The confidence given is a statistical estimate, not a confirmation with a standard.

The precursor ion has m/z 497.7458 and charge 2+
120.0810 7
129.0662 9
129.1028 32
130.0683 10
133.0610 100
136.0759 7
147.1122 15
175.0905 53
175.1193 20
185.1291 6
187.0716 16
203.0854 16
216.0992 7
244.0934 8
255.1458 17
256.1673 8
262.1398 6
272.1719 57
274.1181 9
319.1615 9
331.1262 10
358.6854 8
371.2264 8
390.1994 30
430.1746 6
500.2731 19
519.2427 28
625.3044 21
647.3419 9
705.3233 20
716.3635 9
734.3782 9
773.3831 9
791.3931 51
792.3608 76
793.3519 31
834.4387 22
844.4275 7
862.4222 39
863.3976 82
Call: KIEEFSGAN - very high
Elemental formula: C43H67N11O16
Calculated mass: 993.4767 Da
Share of listed intensity explained: 40%
Peptide ends: one end was not made by the enzyme
Order not shown by the fragments: K1-E3
Annotation:
- y1, 133.0610
- b3, 371.2264
- b4, 500.2731
- b5, 647.3419
- b6, 734.3782
- b7, 791.3931
- b8, 862.4222
- y2-NH3, 187.0716
- y3-NH3, 244.0934
- y4-NH3, 331.1262
- b6-H2O, 716.3635
- b6-H2O 2+, 358.6854
- b7-H2O, 773.3831
- b8-H2O, 844.4275
- a8, 834.4387
- internal SGA, 216.0992
- internal IEEF, 519.2427
- F immonium, 120.0810

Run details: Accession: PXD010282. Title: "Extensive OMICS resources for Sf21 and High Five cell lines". Species listed for the study: Spodoptera frugiperda and Trichoplusia ni. Experimental condition: strain: High Five; material: cells; extract: tryptic peptides, high pH reversed-phase prefractionated; method: MaxQuant Andromeda peak list, HCD FTMS. Digestion was done with trypsin. Where isotope peaks gave a fragment's charge, it was converted to its singly charged m/z.